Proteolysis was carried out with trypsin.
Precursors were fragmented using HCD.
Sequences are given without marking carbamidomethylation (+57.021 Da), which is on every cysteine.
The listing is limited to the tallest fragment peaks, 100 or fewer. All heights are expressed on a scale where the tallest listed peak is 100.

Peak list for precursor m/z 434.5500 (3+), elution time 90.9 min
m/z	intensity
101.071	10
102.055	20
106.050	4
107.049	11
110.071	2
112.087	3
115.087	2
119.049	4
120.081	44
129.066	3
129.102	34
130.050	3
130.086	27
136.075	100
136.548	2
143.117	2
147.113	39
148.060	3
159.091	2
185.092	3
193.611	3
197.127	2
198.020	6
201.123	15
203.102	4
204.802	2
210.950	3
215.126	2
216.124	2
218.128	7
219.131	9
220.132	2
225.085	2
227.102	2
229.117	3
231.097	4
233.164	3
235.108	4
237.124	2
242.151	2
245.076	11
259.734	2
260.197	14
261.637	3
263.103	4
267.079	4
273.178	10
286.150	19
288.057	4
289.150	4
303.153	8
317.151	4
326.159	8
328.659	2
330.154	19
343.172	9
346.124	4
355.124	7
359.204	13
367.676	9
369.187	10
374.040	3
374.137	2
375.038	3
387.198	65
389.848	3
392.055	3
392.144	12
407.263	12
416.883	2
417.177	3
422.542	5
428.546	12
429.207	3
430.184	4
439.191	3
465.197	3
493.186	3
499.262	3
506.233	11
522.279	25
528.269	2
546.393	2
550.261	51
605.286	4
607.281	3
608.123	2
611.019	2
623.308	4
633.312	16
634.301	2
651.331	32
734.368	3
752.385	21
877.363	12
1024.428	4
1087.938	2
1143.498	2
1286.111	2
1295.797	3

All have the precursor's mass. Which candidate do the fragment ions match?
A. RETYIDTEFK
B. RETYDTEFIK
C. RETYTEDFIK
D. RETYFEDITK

C, which is RETYTEDFIK. How many b and y ions match? 5 for A, 7 for B, 9 for C and 5 for D.

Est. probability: 99%
Interpreted peaks:
m/z 102.06: imm E
m/z 112.09: imm R-NH3
m/z 120.08: imm F
m/z 129.10: y1-H2O
m/z 130.09: y1-NH3
m/z 136.08: imm Y
m/z 147.11: y1
m/z 203.10: int. ET-CO
m/z 231.10: int. ET
m/z 235.11: int. DF-CO
m/z 245.08: int. ED
m/z 260.20: y2
m/z 263.10: int. DF
m/z 286.15: b2
m/z 317.15: b5-H2O++
m/z 326.16: b5++
m/z 346.12: int. TED
m/z 359.20: a3
m/z 369.19: b3-H2O
m/z 374.14: int. EDF-H2O
m/z 387.20: b3
m/z 392.14: int. EDF
m/z 407.26: y3
m/z 428.55: p-H2O+++
m/z 439.19: b7-H2O++
m/z 550.26: b4
m/z 634.30: y5-NH3
m/z 651.33: y5
m/z 734.37: y6-H2O
m/z 752.39: y6
m/z 877.36: b7-H2O
m/z 1024.43: b8-H2O